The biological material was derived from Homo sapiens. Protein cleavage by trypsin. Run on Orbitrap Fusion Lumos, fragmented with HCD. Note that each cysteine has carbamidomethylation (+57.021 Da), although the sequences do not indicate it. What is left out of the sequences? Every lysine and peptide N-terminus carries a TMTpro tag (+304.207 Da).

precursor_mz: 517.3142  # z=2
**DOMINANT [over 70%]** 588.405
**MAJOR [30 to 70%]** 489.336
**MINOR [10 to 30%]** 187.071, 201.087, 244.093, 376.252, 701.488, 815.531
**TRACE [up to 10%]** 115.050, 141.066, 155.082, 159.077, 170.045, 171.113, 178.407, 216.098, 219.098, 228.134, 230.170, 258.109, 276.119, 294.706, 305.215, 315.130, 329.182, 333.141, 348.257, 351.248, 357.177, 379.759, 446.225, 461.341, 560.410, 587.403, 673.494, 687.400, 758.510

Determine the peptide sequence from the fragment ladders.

In neutral form, the 2+ precursor at m/z 517.3142 has a mass of 1032.614 Da.

y ions in order from the C-terminus, measured from water plus a proton (19.018):
y2 219.098: +200.080 = a mass that would fit A + E
y3 276.119: +57.021 = G
y4 333.141: +57.022 = G
y5 446.225: +113.084 = L/I
Delta mass, final y ion to intact peptide (MH+): 587.40 = unidentified residues

For the b series, read from the N-terminus and start from a proton (1.007):
b1 376.252: +375.245 = A with the terminal +304.21
b2 489.336: +113.084 = L/I
b3 588.405: +99.069 = V
b4 701.488: +113.083 = L/I
b5 758.510: +57.022 = G
b6 815.531: +57.021 = G
Subtracting water and the last b ion from MH+: 200.08 = a mass that would fit A + E

Putting the steps together: ALVLGG[gap 200.080]. This is not a full sequence. L stands for leucine or isoleucine, which have the same mass.

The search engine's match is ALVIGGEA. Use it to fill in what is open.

EA weighs 200.080, for the gap of 200.080.
Its calculated mass is 1032.614 Da, and the precursor gives 1032.614.

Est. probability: 99%
Peak identities:
588.405 → b3+
489.336 → b2+
201.087 → y2-H2O+
701.488 → b4+
376.252 → b1+
815.531 → b6+
187.071 → int. GE
244.093 → int. GGE
758.510 → b5+
560.410 → a3+
159.077 → int. GE-CO
115.050 → int. GG
228.134 → int. IGG
461.341 → a2+
171.113 → int. IG
315.130 → y4-H2O+
357.177 → int. IGGE
673.494 → a4+
258.109 → y3-H2O+
348.257 → a1+
305.215 → intact tag
333.141 → y4+
219.098 → y2+
276.119 → y3+
446.225 → y5+